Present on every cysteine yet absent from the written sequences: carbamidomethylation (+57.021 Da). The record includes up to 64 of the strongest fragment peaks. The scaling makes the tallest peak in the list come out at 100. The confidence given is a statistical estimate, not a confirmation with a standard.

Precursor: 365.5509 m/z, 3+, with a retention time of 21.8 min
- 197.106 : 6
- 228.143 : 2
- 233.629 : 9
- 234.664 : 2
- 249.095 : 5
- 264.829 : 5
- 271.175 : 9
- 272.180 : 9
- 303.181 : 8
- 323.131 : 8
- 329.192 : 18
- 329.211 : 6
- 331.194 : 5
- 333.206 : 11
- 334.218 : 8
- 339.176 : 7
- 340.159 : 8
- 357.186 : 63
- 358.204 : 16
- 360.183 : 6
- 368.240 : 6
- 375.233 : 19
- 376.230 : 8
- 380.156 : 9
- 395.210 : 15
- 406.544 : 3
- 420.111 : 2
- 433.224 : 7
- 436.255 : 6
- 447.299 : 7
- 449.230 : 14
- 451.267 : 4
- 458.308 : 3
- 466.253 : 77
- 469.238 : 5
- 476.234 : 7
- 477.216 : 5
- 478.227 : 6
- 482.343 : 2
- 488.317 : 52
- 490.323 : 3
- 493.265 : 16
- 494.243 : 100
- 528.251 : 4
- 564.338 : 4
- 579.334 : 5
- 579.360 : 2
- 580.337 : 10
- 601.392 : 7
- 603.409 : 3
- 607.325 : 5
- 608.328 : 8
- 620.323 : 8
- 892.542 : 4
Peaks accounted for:
mz,ion
375.233,y3
488.317,y4
601.392,y5
228.143,b2
357.186,b3
494.243,b4
607.325,b5
271.175,y2-NH3
358.204,y3-NH3
339.176,b3-H2O
340.159,b3-NH3
476.234,b4-H2O
477.216,b4-NH3
329.192,a3
579.334,a5
451.267,internal HIIS
Leading candidate: AREHIISLR (0.99)
Formula: C47H83N17O13
Calculated monoisotopic mass: 1093.6356 Da
Explained intensity: 51%
Bonds covered: 5 of 8
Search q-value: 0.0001
Taxon: Caulobacter vibrioides
Measured neutral mass: 1093.631 Da

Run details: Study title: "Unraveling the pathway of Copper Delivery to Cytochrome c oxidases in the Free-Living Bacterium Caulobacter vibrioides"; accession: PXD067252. Taxon: Caulobacter vibrioides NA1000. Sample details: strain: NA1000; material: whole cells. The protease used was trypsin. The mass spectrometer was timsTOF Pro.